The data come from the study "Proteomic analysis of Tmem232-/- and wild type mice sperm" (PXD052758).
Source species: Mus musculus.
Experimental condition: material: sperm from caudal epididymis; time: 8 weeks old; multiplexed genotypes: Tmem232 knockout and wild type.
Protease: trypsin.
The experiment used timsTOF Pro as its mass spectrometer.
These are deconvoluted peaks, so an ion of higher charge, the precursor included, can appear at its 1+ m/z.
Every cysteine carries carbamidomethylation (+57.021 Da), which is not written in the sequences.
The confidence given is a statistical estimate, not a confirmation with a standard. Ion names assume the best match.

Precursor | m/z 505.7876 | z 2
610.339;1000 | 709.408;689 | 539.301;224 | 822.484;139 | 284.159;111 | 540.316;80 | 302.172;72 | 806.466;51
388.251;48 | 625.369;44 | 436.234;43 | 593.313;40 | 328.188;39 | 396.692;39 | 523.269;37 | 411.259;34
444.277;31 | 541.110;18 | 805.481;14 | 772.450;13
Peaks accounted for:
284.159: b3-H2O
302.172: b3
539.301: y5
593.313: y6-NH3
610.339: y6
709.408: y7
822.484: y8
Match: TSLVAGAVHR
Confidence: good
PTMs: none
Elemental formula: C43H75N15O13
Explained intensity: 82%
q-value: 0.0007
Specificity: one end was not made by the enzyme